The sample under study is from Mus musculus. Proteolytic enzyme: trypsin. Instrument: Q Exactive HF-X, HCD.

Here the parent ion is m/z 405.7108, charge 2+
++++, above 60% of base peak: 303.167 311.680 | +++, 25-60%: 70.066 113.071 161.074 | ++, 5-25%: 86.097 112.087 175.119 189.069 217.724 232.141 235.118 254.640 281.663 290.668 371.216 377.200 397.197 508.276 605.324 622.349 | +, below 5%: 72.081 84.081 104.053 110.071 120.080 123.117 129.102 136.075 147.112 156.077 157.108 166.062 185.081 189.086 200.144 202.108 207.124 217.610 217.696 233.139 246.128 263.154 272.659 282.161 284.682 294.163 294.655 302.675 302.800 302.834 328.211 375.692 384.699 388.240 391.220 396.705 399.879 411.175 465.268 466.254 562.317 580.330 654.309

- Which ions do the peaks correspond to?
  175.119: y1
232.141: y2
388.240: y3
263.154: y4++
622.349: y5
311.680: y5++
377.200: y6++
189.069: b2
157.108: y1-H2O
371.216: y3-NH3
508.276: y4-NH3
254.640: y4-NH3++
605.324: y5-NH3
303.167: y5-NH3++
161.074: a2
396.705: precursor-H2O++
397.197: precursor-NH3++
207.124: int. PH-CO
235.118: int. PH
391.220: int. PHR
70.066: immonium P
104.053: immonium M
110.071: immonium H
112.087: immonium R-NH3

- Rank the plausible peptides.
  GMPHRGR (confidence 0.99)

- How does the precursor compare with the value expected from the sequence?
  The calculated m/z equals 405.7112; accordingly, the error equals -1.0 ppm.

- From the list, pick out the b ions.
  b2.